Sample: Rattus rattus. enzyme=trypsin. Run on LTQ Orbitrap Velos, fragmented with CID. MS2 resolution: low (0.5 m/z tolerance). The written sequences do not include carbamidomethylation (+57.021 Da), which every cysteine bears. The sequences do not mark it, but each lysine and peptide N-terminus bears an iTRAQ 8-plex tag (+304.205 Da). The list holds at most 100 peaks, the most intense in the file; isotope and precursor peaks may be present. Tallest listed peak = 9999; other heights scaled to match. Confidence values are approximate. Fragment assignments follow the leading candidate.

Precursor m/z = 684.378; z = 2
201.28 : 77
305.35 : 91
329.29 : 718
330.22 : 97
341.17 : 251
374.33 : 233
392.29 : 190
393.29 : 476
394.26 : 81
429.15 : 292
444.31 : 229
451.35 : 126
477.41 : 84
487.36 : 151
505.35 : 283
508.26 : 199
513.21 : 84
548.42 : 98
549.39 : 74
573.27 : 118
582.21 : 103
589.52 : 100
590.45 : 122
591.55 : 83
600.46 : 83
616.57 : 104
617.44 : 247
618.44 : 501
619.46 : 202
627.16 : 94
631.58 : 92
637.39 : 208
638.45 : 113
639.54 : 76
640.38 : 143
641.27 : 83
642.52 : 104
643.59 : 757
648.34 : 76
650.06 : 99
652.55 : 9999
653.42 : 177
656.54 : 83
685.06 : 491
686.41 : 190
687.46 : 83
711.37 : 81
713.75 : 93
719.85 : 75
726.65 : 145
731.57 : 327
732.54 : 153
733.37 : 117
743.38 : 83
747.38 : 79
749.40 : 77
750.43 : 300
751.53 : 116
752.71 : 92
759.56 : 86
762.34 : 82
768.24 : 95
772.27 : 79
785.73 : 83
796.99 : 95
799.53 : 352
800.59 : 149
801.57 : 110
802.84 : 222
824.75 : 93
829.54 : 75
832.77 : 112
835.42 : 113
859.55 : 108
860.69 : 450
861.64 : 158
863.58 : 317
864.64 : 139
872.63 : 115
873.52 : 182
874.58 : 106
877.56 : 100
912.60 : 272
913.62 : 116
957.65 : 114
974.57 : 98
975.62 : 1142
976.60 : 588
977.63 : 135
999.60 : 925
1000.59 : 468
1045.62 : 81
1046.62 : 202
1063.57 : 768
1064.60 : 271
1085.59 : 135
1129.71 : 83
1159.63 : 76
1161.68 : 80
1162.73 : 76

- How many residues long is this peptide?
  Peptide length = 9 residues.

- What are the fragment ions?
    975.62 b6
  618.44 b3
  393.29 y3
  860.69 b5
  731.57 b4
  863.58 y7
  750.43 y6
  505.35 b2
  637.39 y5
  1046.62 b7
  861.64 b5 M+1
  732.54 b4 M+1
  864.64 y7 M+1
  751.53 y6 M+1
  638.45 y5 M+1
  394.26 y3 M+1

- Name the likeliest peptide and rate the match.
  SLLLEDAM(ox)R
Reliability: 99%

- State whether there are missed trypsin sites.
  Missed cleavages: none.

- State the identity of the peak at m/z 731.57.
  m/z 731.57 represents b4, namely the first 4 residues (SLLL), charge 1+.